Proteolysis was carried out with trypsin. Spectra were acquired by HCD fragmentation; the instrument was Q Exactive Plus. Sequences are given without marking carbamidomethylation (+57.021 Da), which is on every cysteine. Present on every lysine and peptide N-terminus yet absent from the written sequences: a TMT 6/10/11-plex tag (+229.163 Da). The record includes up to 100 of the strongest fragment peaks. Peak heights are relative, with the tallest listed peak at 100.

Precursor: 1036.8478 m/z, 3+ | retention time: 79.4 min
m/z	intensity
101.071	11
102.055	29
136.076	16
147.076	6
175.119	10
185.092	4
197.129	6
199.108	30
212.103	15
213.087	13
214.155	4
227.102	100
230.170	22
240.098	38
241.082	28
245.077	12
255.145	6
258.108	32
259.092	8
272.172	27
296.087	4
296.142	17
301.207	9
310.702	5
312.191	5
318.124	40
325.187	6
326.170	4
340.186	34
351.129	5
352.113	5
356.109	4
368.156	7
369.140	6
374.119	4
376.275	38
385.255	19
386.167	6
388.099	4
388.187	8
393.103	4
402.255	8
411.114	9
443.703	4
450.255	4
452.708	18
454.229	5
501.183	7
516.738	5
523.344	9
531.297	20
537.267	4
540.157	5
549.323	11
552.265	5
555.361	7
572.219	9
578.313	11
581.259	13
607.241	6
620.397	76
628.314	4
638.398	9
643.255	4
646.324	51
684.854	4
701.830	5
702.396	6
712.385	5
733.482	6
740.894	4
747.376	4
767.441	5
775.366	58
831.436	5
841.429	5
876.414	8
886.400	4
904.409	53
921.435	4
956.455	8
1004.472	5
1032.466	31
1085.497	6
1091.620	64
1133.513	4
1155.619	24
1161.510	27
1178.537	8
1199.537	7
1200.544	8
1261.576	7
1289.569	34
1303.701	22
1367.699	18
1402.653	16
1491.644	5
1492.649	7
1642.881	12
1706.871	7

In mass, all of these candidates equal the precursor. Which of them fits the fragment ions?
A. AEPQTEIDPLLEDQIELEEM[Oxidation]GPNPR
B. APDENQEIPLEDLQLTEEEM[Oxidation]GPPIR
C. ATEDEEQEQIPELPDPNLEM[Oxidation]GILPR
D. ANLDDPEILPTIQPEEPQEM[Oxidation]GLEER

Answer: C (ATEDEEQEQIPELPDPNLEM[Oxidation]GILPR).

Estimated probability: 0.99
Labelled peaks:
y10-CH4SO: 1091.620
b5: 775.366
b6: 904.409
b4: 646.324
b9: 1289.569
internal IPE: 340.186
b7: 1032.466
imm. E: 102.055
b8: 1161.510
y2: 272.172
y10: 1155.619
y12-CH4SO: 1303.701
intact tag: 230.170
b3: 531.297
y3: 385.255
y12: 1367.699
b10: 1402.653
y15-CH4SO: 1642.881
imm. Q: 101.071
y10(2+): 578.313
y1: 175.119
b1: 301.207
y6-CH4SO: 638.398
a6: 876.414
b2: 402.255
y5: 555.361
internal QEQ-H2O: 368.156
y15: 1706.871
a9: 1261.576
y6: 702.396
internal QEQ: 386.167
y2-NH3: 255.145
internal PNL: 325.187
internal PELPD: 552.265
y7: 831.436
a7: 1004.472
y7-CH4SO: 767.441
internal PNLE: 454.229
a5: 747.376
a8: 1133.513
internal LPD: 326.170
internal EDE-H2O: 356.109
internal EDE: 374.119
b6-H2O: 886.400
internal PDPNL: 537.267
b4-H2O: 628.314
y13(2+): 740.894